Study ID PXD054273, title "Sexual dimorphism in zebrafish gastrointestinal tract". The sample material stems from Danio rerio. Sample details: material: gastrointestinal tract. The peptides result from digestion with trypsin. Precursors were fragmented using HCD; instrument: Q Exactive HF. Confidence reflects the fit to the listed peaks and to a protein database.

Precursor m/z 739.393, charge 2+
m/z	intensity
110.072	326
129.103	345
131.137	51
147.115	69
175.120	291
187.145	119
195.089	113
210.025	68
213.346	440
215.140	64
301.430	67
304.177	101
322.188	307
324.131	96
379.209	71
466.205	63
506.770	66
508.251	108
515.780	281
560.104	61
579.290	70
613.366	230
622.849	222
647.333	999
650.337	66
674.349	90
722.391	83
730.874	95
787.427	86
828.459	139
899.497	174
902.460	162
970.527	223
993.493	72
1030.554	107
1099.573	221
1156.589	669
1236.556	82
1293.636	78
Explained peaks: 110.072 is immonium H; 175.120 is y(1); 195.089 is internal HG; 304.177 is b(3)-H2O; 322.188 is b(3); 324.131 is internal HGE; 379.209 is b(4); 508.251 is b(5); 579.290 is b(6); 613.366 is y(5); 647.333 is y(12)(2+); 730.874 is p-NH3(2+); 828.459 is y(7); 899.497 is y(8); 970.527 is y(9); 1099.573 is y(10); 1156.589 is y(11)
What it could be:
1) ALHGEAASQPLIDR (prob. 0.99)
Chemical formula: C63H104N20O21 | Backbone bonds with an ion: 8 of 13 | From protein: Collagen alpha-1(XII) chain (col12a1b, A0A8M6YUY1) | Protein positions: 1550-1563 | Protein's organism: Danio rerio | Cleavage: one end was not made by the enzyme